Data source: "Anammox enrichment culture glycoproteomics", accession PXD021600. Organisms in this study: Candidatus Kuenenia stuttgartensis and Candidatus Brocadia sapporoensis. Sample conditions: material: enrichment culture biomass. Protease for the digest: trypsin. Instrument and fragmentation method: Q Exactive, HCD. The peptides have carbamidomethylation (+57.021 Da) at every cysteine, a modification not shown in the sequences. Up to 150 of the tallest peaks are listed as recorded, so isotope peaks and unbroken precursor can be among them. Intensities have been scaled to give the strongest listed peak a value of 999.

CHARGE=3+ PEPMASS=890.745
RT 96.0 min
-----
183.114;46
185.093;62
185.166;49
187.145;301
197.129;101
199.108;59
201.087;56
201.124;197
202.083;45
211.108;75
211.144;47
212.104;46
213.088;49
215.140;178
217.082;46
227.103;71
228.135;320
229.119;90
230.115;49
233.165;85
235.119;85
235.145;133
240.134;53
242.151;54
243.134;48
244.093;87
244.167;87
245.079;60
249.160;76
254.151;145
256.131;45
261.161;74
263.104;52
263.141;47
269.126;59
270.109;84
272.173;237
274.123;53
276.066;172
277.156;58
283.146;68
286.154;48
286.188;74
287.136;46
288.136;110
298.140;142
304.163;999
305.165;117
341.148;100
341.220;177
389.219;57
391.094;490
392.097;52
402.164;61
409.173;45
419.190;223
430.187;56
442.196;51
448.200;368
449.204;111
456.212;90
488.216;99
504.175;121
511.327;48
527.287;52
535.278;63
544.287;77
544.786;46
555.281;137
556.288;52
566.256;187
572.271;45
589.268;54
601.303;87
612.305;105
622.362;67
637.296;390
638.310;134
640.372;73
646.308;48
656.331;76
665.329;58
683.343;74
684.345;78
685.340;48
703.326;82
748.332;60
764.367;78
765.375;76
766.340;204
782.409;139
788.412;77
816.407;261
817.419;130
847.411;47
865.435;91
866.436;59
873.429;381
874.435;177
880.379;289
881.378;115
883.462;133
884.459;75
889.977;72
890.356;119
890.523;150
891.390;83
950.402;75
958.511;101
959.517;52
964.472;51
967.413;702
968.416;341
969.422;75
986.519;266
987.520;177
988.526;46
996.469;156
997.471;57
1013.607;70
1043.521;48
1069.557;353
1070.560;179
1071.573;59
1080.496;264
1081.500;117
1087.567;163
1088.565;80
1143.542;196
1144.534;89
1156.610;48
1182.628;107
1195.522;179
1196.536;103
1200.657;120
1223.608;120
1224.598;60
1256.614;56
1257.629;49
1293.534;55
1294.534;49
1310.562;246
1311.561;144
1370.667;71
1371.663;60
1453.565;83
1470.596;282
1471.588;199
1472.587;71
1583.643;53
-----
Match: FYHPTGIGITICDDLSNEAFDER
Conf.: very high, 99%
Formula: C117H172N30O40S; Bonds covered: 18 of 22; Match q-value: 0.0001; Order taken from the database: F1-H3, P4-T5, E22-R23
What each peak is:
y2: 304.163
y8: 967.413
internal-CDD: 391.094
y5: 637.296
b8: 873.429
b3: 448.200
b10-H2O: 1069.557
y8 M+1: 968.416
internal-GIG: 228.135
internal-IT-CO: 187.145
y7: 880.379
y12: 1470.596
b9: 986.519
y9: 1080.496
b7: 816.407
y11: 1310.562
y3: 419.190
y6: 766.340
y12 M+1: 1471.588
internal-LS: 201.124
y4: 566.256
b10-H2O M+1: 1070.560
y10: 1195.522
internal-IT: 215.140
internal-GIGI: 341.220
b9 M+1: 987.520
b8 M+1: 874.435
internal-CD: 276.066
b10: 1087.567
y11 M+1: 1311.561
internal-ICDD: 504.175
b11: 1200.657
y9 M+1: 1081.500
y2 M+1: 305.165
y7 M+1: 881.378
b3 M+1: 449.204
b11-H2O: 1182.628
y10 M+1: 1196.536
internal-IT-H2O: 197.129
internal-DL: 229.119
internal-NE: 244.093
internal-HP: 235.119
y12-NH3: 1453.565
b6: 703.326
b10 M+1: 1088.565
b10^2+: 544.287
a7: 788.412
y8-NH3: 950.402
y8 M+2: 969.422
y12 M+2: 1472.587
a2: 283.146
b10-H2O^2+: 535.278
y3-NH3: 402.164
internal-DE: 245.079
y6-H2O: 748.332
internal-PT: 199.108
b3-H2O: 430.187
internal-EA: 201.087
y11-NH3: 1293.534
y10-H2O^2+: 589.268
y13: 1583.643
internal-IC: 274.123
internal-FD: 263.104
internal-CDD M+1: 392.097
y11-NH3 M+1: 1294.534
b5: 646.308
y2-H2O: 286.154
b9 M+2: 988.526
b10^2+ M+1: 544.786
internal-DE-CO: 217.082
internal-LS-H2O: 183.114
y2-NH3: 287.136
internal-PTG: 256.131
internal-SN: 202.083